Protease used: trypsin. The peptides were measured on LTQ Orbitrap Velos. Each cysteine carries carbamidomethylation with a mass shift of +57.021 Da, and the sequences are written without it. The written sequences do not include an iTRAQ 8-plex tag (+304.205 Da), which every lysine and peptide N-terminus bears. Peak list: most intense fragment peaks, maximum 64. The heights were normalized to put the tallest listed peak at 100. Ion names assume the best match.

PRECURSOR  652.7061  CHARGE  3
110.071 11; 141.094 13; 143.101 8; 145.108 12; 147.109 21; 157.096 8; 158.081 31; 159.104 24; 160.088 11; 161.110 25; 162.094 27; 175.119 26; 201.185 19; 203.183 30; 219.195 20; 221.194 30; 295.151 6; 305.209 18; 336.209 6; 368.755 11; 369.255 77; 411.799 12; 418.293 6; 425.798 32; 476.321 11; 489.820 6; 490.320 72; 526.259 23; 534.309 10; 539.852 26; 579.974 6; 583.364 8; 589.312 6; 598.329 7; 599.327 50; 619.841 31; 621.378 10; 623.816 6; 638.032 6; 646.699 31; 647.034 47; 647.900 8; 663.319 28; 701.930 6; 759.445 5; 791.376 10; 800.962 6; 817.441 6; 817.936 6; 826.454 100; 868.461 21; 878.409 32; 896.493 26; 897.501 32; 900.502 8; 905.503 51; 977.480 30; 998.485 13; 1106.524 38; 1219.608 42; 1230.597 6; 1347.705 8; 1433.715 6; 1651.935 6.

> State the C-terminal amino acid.
Arginine, R.

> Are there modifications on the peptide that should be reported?
None.

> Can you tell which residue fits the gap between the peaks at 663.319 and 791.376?
The gap equals 128.057 and corresponds to glutamine (Q), which has a residue mass of 128.059.

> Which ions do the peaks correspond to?
y1 at 175.119, y4 at 526.259, y5 at 663.319, y6 at 791.376, y7 at 878.409, y8 at 977.480, y9 at 1106.524, y10 at 1219.608, b1^2+ at 369.255, b2^2+ at 425.798, b3^2+ at 490.320, b4^2+ at 539.852, b5^2+ at 583.364, b8^2+ at 759.445, b9-H2O^2+ at 800.962, precursor-H2O^3+ at 646.699, precursor-NH3^3+ at 647.034, immonium H at 110.071, cleaved tag at 305.209

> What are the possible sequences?
KIEVSQHSTYR (firm, 99%)

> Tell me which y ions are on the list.
y1, y4, y5, y6, y7, y8, y9 and y10.

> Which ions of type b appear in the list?
b1, b2, b3, b4, b5 and b8.

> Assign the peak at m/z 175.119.
m/z 175.119 = y1; the last residue (R), charge 1+.

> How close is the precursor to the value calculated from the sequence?
Taking 652.7089 as the calculated m/z, the error equals -4.3 ppm.